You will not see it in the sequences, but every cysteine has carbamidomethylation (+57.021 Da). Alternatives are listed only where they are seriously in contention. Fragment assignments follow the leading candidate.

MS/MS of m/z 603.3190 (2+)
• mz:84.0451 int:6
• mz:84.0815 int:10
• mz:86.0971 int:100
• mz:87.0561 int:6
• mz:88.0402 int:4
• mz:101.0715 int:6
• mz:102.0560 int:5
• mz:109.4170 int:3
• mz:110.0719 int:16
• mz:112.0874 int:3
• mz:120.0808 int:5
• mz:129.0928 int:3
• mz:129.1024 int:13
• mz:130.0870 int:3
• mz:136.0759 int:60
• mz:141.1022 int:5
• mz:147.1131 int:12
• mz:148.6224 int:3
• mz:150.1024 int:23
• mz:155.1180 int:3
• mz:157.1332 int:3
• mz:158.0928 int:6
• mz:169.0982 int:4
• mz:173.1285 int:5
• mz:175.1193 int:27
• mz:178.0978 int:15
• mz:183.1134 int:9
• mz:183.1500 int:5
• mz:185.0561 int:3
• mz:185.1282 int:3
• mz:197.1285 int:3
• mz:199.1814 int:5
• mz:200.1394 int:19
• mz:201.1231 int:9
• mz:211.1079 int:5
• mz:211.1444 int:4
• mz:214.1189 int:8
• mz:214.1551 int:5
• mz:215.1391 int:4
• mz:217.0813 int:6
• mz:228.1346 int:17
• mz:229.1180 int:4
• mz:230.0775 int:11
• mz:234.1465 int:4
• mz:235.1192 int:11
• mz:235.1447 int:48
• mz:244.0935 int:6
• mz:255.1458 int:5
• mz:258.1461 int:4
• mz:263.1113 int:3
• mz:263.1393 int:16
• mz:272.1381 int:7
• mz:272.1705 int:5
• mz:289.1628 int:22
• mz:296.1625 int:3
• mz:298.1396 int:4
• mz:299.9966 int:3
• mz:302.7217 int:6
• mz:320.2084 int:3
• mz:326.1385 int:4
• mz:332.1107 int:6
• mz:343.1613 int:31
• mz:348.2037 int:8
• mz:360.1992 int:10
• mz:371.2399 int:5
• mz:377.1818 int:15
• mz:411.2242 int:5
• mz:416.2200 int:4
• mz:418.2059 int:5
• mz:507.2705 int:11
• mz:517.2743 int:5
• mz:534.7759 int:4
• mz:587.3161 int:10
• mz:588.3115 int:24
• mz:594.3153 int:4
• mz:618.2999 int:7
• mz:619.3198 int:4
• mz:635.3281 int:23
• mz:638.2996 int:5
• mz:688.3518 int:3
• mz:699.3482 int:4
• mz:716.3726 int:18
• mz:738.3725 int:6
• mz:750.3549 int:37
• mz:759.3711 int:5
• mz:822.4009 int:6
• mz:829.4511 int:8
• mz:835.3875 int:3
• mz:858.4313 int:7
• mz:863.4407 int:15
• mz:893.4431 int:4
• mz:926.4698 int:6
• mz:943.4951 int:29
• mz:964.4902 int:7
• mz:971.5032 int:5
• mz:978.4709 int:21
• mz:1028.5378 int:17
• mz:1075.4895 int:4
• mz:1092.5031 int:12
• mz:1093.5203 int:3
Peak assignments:
  84.05 immonium E-H2O
  86.10 immonium L/I
  87.06 immonium N
  101.07 immonium Q
  102.06 immonium E
  112.09 immonium R-NH3
  136.08 immonium Y
  158.09 y1-NH3
  175.12 y1
  235.14 a2
  263.14 b2
  272.14 y2-NH3
  289.16 y2
  377.18 b3
  418.21 y3
  517.27 y4
  588.31 y5
  594.32 precursor-H2O²⁺
  699.35 y6-NH3
  716.37 y6
  829.45 y7
  926.47 y8-NH3
  943.50 y8
Suggested sequence: YVNLQAVENR
Assignment confidence: secure
Lower-ranked matches: none in contention
Formula: C52H84N16O17
Monoisotopic mass: 1204.6200 Da
Mass error: +2.8 ppm
Intensity explained: 42%
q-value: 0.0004
Observed mass: 1204.623 Da
Probably co-isolated: INDIDQFANR (2+), giving b2 228.13, b3 343.16, y3 360.20, y4 507.27, y5 635.33, y6 750.35, y7 863.44, y8 978.47, y9 1092.50

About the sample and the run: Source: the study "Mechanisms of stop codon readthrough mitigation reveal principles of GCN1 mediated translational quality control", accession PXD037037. The study's record names Caenorhabditis elegans and Homo sapiens. For digestion, trypsin was used. Setup: Q Exactive HF, HCD.